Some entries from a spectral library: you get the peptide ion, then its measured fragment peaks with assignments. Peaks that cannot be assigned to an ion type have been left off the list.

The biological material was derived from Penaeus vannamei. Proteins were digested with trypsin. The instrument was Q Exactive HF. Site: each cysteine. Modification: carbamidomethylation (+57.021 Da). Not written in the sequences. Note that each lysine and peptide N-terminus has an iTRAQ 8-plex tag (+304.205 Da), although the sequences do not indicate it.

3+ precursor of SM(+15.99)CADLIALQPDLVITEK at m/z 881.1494
<pre>
101.071|12 [imm Q]
133.043|30 [imm C(cam)]
326.170|30 [int(PDL)]
425.238|14 [int(PDLV)]
451.313|100 [y1]
580.359|17 [y2]
663.387|12 [y3-H2O]
681.406|32 [y3]
794.492|31 [y4]
885.370|43 [b5]
893.561|12 [y5]
998.455|51 [b6]
1111.543|18 [b7]
1182.582|22 [b8]
1218.727|33 [y8]
</pre>
Estimated probability: 0.99